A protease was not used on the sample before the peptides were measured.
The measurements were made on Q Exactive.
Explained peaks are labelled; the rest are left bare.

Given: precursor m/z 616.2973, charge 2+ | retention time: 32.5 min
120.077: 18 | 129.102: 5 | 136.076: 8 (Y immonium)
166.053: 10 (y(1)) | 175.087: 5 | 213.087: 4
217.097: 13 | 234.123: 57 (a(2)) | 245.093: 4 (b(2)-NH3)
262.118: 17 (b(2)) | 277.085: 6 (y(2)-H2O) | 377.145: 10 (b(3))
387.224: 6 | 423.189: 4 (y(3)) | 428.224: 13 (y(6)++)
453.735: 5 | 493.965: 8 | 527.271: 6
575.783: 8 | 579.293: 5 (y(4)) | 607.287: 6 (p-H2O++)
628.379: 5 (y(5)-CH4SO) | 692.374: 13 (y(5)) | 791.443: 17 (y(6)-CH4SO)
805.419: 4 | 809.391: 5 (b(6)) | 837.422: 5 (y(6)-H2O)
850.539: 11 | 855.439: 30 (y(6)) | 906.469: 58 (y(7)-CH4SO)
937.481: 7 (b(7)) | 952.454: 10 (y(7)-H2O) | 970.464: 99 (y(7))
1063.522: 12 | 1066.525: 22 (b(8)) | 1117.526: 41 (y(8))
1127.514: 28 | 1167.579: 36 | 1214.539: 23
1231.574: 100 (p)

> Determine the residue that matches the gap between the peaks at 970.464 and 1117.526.
Delta = 147.062; match: phenylalanine (F) (residue mass 147.068).

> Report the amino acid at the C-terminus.
Methionine (M)

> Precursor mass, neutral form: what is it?
The neutral mass is 1230.580 Da, from (m/z − 1.00728) × 2.

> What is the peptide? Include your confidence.
#1 NFDYLRKEM(+15.99), probability 99%

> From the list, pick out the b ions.
b2, b3, b6, b7 and b8.